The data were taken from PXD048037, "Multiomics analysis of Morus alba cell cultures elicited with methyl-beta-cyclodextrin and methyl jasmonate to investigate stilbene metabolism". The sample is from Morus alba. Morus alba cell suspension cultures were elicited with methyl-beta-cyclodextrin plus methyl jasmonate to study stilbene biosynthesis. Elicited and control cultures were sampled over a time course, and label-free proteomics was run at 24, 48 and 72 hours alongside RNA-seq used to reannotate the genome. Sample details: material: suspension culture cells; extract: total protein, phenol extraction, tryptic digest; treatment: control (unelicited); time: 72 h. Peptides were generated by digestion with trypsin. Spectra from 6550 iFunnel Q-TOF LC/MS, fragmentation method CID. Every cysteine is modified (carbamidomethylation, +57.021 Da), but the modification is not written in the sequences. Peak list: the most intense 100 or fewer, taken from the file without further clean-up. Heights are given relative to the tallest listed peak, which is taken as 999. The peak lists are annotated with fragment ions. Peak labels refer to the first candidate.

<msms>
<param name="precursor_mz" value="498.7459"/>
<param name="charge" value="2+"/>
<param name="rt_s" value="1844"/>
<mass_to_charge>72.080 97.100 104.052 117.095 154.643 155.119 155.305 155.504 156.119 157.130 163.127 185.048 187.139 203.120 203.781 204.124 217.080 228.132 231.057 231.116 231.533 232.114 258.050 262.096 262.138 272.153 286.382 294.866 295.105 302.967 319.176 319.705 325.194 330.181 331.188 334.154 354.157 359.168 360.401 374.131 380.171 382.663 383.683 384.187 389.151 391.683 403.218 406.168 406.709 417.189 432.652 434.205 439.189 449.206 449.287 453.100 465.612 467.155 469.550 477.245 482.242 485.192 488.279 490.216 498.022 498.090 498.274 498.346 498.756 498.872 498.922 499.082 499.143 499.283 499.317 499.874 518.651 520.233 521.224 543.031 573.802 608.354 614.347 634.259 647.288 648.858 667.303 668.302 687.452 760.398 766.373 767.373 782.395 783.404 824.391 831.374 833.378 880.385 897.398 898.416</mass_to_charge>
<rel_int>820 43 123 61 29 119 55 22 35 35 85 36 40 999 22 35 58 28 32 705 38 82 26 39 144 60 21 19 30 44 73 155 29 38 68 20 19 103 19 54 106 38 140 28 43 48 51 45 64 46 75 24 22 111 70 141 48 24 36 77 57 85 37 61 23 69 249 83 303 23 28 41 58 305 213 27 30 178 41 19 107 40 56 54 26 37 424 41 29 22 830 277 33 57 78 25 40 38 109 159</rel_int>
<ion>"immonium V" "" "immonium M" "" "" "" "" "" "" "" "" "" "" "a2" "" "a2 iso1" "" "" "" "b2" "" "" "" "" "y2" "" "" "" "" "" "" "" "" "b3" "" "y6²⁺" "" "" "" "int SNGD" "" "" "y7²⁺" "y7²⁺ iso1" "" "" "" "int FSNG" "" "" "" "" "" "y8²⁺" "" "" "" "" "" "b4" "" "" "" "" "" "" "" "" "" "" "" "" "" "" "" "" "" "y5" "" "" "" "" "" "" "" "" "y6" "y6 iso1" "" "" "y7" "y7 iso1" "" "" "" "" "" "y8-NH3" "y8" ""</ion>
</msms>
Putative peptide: VMVFSNGDK [high]
Matched intensity: 52% | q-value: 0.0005 | From protein: Glucosidase 2 subunit beta (L484_005066, W9RVQ3) | Protein positions: 535-543 | Measured neutral mass: 995.477 Da | Residues the ladder does not order: S5-G7, D8-K9